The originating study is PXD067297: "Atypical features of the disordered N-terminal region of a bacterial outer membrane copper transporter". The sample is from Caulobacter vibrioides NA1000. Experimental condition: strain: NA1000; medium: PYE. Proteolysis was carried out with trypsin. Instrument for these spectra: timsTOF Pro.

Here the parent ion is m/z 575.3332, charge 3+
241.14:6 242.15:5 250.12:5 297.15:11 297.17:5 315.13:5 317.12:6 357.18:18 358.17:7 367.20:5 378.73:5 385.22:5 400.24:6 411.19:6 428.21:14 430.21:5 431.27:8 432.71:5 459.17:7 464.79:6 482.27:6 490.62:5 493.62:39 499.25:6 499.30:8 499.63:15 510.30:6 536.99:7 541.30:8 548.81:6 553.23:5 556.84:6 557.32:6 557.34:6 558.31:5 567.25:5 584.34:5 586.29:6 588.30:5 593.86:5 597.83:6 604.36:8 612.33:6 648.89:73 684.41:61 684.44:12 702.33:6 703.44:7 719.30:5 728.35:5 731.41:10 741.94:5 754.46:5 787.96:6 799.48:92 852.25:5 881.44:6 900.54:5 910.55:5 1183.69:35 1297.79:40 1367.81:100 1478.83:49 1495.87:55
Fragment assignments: 431.27 y3+ +K(cam)AR; 799.48 y7+; 400.24 y7++; 1183.69 y11+; 648.89 y12++ +I; 1367.81 y13+ +A; 684.41 y13++; 1495.87 y14+ +Q; 499.30 y14+++; 536.99 y15+++ +L; 357.18 b3+ +DLQ; 428.21 b4+ +A; 541.30 b5+ +I; 612.33 b6+ +A; 1478.83 b14+; 910.55 y8-NH3+; 411.19 b4-NH3+; 731.41 b14-NH3++; 584.34 a6+; 242.15 internal LQ
Candidates, best first:
- DLQAIAGQKPVATK(cam)AR, 70%
- none of these, 30%
Neutral mass: 1722.978 Da